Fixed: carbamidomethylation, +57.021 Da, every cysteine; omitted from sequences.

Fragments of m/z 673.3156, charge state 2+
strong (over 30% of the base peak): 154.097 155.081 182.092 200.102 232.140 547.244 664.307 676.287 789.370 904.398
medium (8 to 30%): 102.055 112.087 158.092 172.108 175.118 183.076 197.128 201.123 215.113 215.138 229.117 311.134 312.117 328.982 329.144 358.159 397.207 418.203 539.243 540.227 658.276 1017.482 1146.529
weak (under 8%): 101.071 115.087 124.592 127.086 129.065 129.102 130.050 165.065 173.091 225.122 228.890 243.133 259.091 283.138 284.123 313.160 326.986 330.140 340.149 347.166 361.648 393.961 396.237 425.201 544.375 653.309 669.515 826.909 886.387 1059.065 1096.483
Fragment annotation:
232.140  y2
664.307  prec-H2O(2+)
904.398  y8
789.370  y7
182.092  b2-H2O
676.287  y6
547.244  y5
200.102  b2
102.055  E immonium
172.108  a2
312.117  b3-NH3
183.076  b2-NH3
1146.529  y10
329.144  b3
1017.482  y9
201.123  int(ID-CO)
175.118  y1
158.092  y1-NH3
418.203  y4
311.134  b3-H2O
229.117  int(ID)
539.243  b5-H2O
540.227  b5-NH3
112.087  R-NH3 immonium
215.138  int(EI-CO)
358.159  int(EID)
658.276  y6-H2O
215.113  y2-NH3
243.133  int(EI)
425.201  b4-NH3
101.071  a1
340.149  int(EID-H2O)
330.140  y3-NH3
886.387  y8-H2O
1096.483  b10-H2O
347.166  y3
225.122  int(EI-H2O)
259.091  int(EE)
653.309  b6-NH3
First choice: QAEIDLEEAN(deam)GR
Reliability: very high, 99%
Other contenders: none
Error: +0.7 ppm; Backbone bonds with an ion: 10 of 11; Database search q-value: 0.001; Residues the ladder does not order: Q1-A2

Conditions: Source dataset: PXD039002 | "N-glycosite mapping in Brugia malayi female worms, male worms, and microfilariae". Organism: Brugia malayi. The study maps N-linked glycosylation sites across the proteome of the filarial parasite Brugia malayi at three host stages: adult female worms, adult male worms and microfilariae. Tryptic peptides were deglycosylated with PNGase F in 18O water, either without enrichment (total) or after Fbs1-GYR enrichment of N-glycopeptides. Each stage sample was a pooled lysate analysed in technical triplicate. Experimental condition: material: whole worms; time: adult female; treatment: PNGase F deglycosylation in 18O water; extract: total tryptic peptides (no enrichment). Digest: trypsin. Run on Q Exactive, fragmented with HCD.